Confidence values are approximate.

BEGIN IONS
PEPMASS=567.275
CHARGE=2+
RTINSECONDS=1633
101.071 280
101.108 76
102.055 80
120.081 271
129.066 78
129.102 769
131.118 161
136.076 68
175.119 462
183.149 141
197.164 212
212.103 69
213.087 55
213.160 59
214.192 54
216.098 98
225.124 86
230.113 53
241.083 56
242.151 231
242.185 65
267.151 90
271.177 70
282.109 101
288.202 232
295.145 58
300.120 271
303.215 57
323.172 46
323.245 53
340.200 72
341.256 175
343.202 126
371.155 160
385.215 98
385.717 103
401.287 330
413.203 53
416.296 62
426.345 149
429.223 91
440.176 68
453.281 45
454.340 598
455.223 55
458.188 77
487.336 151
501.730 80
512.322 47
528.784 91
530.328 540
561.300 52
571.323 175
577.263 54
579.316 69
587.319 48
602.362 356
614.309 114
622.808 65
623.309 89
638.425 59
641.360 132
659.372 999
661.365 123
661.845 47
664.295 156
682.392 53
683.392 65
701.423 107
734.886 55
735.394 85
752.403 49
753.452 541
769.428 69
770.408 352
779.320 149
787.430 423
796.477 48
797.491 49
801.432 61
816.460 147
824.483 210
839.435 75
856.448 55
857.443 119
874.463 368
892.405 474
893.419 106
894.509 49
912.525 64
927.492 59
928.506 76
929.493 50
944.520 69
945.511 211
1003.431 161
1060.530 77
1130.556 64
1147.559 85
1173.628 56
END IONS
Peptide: LQLDSWEDK
Conf.: 0.90
Modified residues: none
Formula: C50H76N12O18
Backbone bonds with an ion: 4 of 8
Protein's organism: Akkermansia muciniphila
Precursor neutral mass: 1132.535 Da
Order not shown by the fragments: L1-Q2, W6-K9
Assigned peaks:
immonium Q 101.071
immonium K 101.108
immonium E 102.055
y1-H2O 129.102
b2-NH3 225.124
b2 242.151
y8-H2O++ 501.730
y4 577.263
y5 664.295
y6 779.320
y7 892.405
y8-NH3 1003.431
Likely co-fragmented peptide: KIVLPSDASQEELLR, 3+, precursor 566.65. Ions: y1 175.119, b2 242.185, y2 288.202, b3 341.256, y3 401.287, b4 454.340, y4 530.328, b6 638.425, y5 659.372, b7 753.452, y6 787.430, y7 874.463, y9 1060.530, y10 1147.559

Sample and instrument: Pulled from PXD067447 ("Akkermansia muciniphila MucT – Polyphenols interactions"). The sample analysed here came from Akkermansia muciniphila ATCC BAA-835. Sample details: strain: MucT (ATCC BAA-835); material: cells; medium: basal medium; treatment: vehicle control; time: 12 h. Protein digestion was performed with trypsin. The mass spectrometer used was Orbitrap Exploris 480, with HCD as the fragmentation method.